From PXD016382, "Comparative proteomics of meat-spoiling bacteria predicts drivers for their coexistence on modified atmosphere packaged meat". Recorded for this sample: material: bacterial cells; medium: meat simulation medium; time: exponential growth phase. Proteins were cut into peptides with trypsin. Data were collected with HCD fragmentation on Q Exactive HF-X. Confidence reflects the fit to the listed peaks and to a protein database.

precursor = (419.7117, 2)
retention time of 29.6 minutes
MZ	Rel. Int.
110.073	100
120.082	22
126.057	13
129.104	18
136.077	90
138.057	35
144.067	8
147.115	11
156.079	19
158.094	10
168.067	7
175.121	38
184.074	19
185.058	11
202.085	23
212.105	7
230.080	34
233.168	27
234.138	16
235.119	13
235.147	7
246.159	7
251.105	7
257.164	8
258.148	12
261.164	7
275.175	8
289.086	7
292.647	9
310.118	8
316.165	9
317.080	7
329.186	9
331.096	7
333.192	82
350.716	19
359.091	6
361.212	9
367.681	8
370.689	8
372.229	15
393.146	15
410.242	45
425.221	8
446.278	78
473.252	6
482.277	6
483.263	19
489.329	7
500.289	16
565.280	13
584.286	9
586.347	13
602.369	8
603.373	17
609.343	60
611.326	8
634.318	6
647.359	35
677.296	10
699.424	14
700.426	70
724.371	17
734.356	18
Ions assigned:
175.121 y1 +R
246.159 y2 +A
333.192 y3 +S
446.278 y4 +L
609.343 y5 +Y
724.371 y6 +D
230.080 b2 +ND
393.146 b3 +Y
158.094 y1-NH3
316.165 y3-NH3
202.085 a2
136.077 immonium Y
Candidate sequences:
1) NDYLSAR, 0.60
2) NDYISAR, 0.35
The I/L forms fit the peaks equally well.
Neutral mass: 837.409 Da